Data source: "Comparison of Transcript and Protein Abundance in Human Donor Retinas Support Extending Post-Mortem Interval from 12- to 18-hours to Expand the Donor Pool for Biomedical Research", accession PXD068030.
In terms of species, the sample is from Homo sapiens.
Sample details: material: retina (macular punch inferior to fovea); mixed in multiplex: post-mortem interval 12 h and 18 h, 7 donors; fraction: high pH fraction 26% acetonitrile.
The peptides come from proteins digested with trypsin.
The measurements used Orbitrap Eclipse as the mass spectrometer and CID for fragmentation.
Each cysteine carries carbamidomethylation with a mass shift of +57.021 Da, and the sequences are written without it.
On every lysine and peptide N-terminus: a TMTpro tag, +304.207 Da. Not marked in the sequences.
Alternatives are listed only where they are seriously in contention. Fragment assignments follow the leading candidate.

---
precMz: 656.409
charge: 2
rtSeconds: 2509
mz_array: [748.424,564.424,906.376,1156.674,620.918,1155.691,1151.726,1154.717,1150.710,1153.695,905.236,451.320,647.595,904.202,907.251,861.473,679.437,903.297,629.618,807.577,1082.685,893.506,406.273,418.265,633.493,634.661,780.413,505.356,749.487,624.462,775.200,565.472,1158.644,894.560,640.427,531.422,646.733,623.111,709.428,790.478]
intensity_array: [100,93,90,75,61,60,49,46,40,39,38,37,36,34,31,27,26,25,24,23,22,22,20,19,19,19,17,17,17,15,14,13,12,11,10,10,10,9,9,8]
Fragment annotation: y1+ +K (451.320) | y2+ +L (564.424) | b5+ (748.424) | b6+ +L (861.473) | y6-NH3+ (893.506)
Leading candidate: PTSASLK, probability 50%; alternatively TASPSIK, probability 10%
Neutral mass: 1310.803 Da